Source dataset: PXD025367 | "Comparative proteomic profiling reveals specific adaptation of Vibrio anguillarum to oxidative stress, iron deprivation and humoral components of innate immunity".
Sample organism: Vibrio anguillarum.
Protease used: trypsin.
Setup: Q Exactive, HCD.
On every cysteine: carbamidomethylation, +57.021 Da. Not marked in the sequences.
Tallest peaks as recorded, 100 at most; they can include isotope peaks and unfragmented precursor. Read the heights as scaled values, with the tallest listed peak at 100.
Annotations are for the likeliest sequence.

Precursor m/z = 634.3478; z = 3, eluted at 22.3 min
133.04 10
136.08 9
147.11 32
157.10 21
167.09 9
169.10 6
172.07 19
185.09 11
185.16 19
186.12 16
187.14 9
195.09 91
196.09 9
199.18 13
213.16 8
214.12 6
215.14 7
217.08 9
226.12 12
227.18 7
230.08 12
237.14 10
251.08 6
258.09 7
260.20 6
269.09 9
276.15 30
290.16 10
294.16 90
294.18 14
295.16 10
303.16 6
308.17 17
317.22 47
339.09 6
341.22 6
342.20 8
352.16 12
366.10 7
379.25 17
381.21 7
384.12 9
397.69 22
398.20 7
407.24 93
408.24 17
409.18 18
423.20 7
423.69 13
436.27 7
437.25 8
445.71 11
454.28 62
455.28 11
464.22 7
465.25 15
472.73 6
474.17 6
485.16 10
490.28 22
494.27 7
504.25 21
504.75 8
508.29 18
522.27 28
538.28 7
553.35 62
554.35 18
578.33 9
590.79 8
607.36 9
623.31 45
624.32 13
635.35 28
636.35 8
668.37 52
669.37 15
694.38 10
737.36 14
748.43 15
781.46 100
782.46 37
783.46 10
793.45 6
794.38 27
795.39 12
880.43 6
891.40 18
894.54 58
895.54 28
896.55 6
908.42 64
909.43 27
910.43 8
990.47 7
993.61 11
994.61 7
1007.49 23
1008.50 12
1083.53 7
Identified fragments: y1 at 147.11; int GV at 157.10; a2 at 167.09; int NG at 172.07; int VI-CO at 185.16; int NV-CO at 186.12; int IT-CO at 187.14; b2 at 195.09; b2 iso1 at 196.09; int IL-CO at 199.18; int VI at 213.16; int NV at 214.12; int IT at 215.14; int TD at 217.08; int IL at 227.18; int DN at 230.08; int VH at 237.14; y2 at 260.20; b3-H2O at 276.15; b3 at 294.16; b3 iso1 at 295.16; b6-H2O²⁺ at 303.16; int HGL at 308.17; y3 at 317.22; int ILD at 342.20; int DVH at 352.16; a4 at 379.25; b8²⁺ at 397.69; b8²⁺ iso1 at 398.20; b4 at 407.24; b4 iso1 at 408.24; int DVHG at 409.18; y4-H2O at 436.27; y4-NH3 at 437.25; b9-H2O²⁺ at 445.71; y4 at 454.28; y4 iso1 at 455.28; int LDVH at 465.25; b5-H2O at 490.28; b10²⁺ at 504.25; b10²⁺ iso1 at 504.75; b5 at 508.29; y5 at 553.35; y5 iso1 at 554.35; b6 at 623.31; b6 iso1 at 624.32; y6 at 668.37; y6 iso1 at 669.37; b7 at 737.36; y7 at 781.46; y7 iso1 at 782.46; y7 iso2 at 783.46; b8 at 794.38; b8 iso1 at 795.39; a9 at 880.43; b9-NH3 at 891.40; y8 at 894.54; y8 iso1 at 895.54; y8 iso2 at 896.55; b9 at 908.42; b9 iso1 at 909.43; b9 iso2 at 910.43; b10-NH3 at 990.47; y9 at 993.61; y9 iso1 at 994.61; b10 at 1007.49; b10 iso1 at 1008.50
ID: HGVITDNGNVILDVHGLK
Estimated confidence: secure
Also possible: none
Monoisotopic mass: 1900.0167 Da
Precursor error: +2.6 ppm
Matched intensity: 83%
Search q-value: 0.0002
From protein: Ribose-5-phosphate isomerase A (rpiA, A0ABR9Z2J3)
Organism: Vibrio anguillarum
Observed mass: 1900.022 Da
Order taken from the database: H1-G2